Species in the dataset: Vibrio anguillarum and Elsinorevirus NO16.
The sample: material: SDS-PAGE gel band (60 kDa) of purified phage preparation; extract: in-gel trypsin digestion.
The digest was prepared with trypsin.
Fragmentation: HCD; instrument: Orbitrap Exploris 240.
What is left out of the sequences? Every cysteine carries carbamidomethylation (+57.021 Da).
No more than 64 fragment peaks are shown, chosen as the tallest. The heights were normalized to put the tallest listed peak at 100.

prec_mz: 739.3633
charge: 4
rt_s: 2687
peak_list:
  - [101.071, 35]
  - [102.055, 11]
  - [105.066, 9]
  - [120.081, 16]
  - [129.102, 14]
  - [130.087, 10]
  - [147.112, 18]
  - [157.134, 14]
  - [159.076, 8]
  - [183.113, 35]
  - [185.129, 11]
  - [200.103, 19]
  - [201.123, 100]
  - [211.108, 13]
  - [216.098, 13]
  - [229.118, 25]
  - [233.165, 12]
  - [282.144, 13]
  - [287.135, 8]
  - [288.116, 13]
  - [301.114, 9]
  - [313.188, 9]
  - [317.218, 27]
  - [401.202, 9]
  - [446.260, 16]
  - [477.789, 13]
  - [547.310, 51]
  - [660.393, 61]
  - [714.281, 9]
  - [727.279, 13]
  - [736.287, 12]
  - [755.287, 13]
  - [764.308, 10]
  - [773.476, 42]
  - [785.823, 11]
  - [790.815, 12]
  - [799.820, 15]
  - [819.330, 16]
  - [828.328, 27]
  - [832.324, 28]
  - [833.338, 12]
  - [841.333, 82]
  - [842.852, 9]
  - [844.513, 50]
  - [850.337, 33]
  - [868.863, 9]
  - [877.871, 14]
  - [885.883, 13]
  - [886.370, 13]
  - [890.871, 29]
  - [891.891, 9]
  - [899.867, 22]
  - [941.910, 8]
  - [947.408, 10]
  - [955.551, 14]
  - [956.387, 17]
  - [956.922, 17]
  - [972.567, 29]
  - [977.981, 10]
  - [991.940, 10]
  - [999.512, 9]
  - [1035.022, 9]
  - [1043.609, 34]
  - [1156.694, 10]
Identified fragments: 101.071 imm Q, 102.055 a1, 129.102 y1-H2O, 130.087 y1-NH3, 147.112 y1, 157.134 int. LA-CO, 159.076 int. AS, 185.129 int. LA, 200.103 int. QA, 201.123 a2, 211.108 b2-H2O, 216.098 int. SQ, 229.118 b2, 282.144 b3-H2O, 287.135 int. ASQ, 288.116 int. TEG, 301.114 int. AND, 313.188 int. LAQ, 317.218 y3, 401.202 int. ITEG, 446.260 y4, 477.789 y9-H2O++, 547.310 y5, 660.393 y6, 773.476 y7, 844.513 y8, 955.551 y9-NH3, 972.567 y9, 999.512 y20++, 1035.022 y21++, 1043.609 y10, 1156.694 y11
ID: EVASQANDAAGDGTTTATVLAQAIITEGLK and a potassium ion in place of a proton (+37.956 Da), position not fixed by the fragments (prob. 40%)
Neutral mass: 2953.424 Da